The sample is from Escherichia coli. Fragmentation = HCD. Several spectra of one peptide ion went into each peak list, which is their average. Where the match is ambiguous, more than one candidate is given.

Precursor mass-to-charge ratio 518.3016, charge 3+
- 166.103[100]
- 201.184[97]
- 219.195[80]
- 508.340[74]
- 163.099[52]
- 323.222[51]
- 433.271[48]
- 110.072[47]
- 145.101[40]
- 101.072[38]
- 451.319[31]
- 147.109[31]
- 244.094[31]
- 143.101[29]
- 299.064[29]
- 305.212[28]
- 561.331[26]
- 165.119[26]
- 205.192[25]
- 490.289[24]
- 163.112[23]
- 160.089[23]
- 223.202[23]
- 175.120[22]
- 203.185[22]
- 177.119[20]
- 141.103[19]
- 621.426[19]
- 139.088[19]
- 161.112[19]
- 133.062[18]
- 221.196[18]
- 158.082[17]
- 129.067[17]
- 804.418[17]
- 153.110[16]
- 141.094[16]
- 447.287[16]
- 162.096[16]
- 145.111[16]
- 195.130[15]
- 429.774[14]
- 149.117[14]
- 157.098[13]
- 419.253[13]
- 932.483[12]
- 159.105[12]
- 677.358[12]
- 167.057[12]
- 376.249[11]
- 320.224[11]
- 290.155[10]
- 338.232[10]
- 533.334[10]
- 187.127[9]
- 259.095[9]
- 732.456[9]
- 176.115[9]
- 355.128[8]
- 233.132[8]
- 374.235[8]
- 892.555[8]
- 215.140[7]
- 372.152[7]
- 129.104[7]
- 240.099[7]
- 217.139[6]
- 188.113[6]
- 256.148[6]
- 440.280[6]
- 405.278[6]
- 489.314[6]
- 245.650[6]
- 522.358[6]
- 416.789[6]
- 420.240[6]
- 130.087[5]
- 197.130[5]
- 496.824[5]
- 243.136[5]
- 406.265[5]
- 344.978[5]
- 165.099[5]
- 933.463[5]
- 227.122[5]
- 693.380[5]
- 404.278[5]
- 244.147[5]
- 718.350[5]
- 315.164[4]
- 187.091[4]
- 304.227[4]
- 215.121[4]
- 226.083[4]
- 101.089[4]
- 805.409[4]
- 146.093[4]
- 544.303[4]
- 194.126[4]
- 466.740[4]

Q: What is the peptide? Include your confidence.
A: (+304.21)-QGADQQLGK(+304.21)
ID confidence: confident

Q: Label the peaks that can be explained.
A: y2 (508.340) | b1 (433.271) | imm. Q (101.072) | y1 (451.319) | cleaved tag (305.212) | b3 (561.331) | b2 (490.289) | y3 (621.426) | b5 (804.418) | b6 (932.483) | a3 (533.334) | y4-NH3 (732.456) | a1 (405.278) | b5 iso1 (805.409) | b3-NH3 (544.303)